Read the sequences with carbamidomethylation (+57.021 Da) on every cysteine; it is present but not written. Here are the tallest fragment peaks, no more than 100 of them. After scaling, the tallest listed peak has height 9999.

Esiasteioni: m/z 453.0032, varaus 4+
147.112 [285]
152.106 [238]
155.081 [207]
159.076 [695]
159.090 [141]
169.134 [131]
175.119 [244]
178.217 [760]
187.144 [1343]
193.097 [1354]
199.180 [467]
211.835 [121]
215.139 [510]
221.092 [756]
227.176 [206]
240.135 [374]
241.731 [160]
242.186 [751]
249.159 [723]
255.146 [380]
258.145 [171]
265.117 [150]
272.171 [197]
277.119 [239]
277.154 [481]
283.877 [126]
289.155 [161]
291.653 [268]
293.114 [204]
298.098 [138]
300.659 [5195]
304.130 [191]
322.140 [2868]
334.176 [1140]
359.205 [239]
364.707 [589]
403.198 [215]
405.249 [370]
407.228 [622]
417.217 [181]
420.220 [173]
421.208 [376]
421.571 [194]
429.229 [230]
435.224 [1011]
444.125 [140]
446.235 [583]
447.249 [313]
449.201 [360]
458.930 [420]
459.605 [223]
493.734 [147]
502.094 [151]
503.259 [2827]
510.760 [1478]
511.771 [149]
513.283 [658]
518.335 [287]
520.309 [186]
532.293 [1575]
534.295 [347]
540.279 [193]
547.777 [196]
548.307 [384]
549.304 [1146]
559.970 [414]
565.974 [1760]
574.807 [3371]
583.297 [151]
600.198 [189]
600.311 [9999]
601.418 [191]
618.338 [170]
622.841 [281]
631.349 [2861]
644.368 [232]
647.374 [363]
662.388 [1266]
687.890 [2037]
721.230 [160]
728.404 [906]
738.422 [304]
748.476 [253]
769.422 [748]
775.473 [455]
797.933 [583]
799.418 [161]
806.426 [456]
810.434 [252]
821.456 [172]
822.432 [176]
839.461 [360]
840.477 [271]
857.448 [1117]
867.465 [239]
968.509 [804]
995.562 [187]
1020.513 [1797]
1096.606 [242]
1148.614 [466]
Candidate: ITGYIIKYEKPGSSPR (0.99)
Mods: none
Precursor mass error: +0.3 ppm
Backbone bonds with an ion: 14 of 15
Protein: Fibronectin (FN1, G7N8U7)
Species: Macaca mulatta
Measured neutral mass: 1807.984 Da
Interpreted peaks:
y6 600.311
y6²⁺ 300.659
y10²⁺ 574.807
int TGY 322.140
y11²⁺ 631.349
y5 503.259
y12²⁺ 687.890
y9 1020.513
y15³⁺ 565.974
y14³⁺ 532.293
y9²⁺ 510.760
int GY-CO 193.097
a2 187.144
int KYEK 549.304
int GYI 334.176
y8 857.448
b4 435.224
y7 728.404
int GY 221.092
int IK 242.186
b14²⁺ 769.422
int YI-CO 249.159
int TG 159.076
b14³⁺ 513.283
a4 407.228
y7²⁺ 364.707
y14²⁺ 797.933
y4 446.235
b2 215.139
int YI 277.154
int II-CO 199.180
y10 1148.614
y12³⁺ 458.930
b5 548.307
y2-NH3 255.146
int KYE 421.208
int EK-H2O 240.135
int IKY 405.249
int IKYE 534.295
int YIIK 518.335
y11-NH3²⁺ 622.841
y6-H2O²⁺ 291.653
y1 175.119
y3 359.205
y8²⁺ 429.229
int KYE-H2O 403.198
int PG 155.081
int II 227.176
int YE 293.114
y2 272.171
int TGY-H2O 304.130
b4-H2O 417.217
y8-H2O²⁺ 420.220
int EK 258.145
int YE-CO 265.117

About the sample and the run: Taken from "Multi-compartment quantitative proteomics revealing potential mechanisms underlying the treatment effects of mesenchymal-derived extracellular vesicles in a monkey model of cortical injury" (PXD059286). The sample derives from Macaca mulatta. Conditions of this sample: material: depleted plasma; health: cortical injury of primary motor cortex; time: 14 days after injury (before second infusion). The digest was prepared with trypsin. The fragmentation method was HCD, and the measurements were made on Orbitrap Fusion Lumos.